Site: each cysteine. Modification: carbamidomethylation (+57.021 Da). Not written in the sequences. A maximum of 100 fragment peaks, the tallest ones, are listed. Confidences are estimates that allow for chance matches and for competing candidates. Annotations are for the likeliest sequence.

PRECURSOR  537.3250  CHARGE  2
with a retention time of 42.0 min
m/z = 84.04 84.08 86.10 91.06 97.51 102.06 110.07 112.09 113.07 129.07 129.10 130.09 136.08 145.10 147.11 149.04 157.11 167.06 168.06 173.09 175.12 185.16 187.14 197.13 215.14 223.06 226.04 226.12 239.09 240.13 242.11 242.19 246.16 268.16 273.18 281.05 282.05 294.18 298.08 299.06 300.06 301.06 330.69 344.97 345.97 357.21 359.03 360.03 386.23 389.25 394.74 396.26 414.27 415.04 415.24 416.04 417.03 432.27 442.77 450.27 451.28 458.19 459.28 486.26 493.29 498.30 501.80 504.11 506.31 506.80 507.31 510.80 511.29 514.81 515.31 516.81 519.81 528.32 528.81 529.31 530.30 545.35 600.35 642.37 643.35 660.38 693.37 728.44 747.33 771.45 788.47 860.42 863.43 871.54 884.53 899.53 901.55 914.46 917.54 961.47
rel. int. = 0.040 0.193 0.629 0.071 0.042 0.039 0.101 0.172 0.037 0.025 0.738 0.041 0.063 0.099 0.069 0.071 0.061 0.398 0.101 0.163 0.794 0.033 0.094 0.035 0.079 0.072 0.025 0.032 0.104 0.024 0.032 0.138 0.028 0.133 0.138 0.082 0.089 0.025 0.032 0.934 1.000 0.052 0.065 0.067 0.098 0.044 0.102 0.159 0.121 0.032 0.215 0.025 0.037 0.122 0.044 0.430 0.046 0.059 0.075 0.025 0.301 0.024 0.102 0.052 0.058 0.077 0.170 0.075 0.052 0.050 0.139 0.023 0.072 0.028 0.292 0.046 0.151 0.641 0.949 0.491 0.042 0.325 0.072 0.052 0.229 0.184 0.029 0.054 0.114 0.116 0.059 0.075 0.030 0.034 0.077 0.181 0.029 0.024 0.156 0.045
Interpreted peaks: y1 +R at 175.12, y4 +TLR at 545.35, y4^2+ at 273.18, y5 +D at 660.38, y5^2+ at 330.69, y6 +K at 788.47, y6^2+ at 394.74, y7 +L at 901.55, y7^2+ at 451.28, b2 +TA at 173.09, b4 +LK at 414.27, b8 at 899.53, b8^2+ at 450.27, y1-H2O at 157.11, y5-H2O at 642.37, y5-NH3 at 643.35, y6-NH3 at 771.45, y6-NH3^2+ at 386.23, y7-NH3 at 884.53, y7-NH3^2+ at 442.77, b3-H2O at 268.16, b4-H2O at 396.26, b5-H2O at 511.29, a2 at 145.10, a8 at 871.54, parent-H2O^2+ at 528.32, parent-NH3^2+ at 528.81, internal TL-CO at 187.14, internal TL-H2O at 197.13, internal TL at 215.14, internal LK at 242.19, internal LKD at 357.21, internal DTLR at 486.26, K-NH3 immonium at 84.08, L/I immonium at 86.10, R-NH3 immonium at 112.09
Top candidate: TALKDTLRR
Assignment confidence: likely
Other possibilities: -
Precursor neutral mass: 1072.635 Da

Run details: The study covers Homo sapiens and Mus musculus. Protease for the digest: trypsin. Acquired on Q Exactive.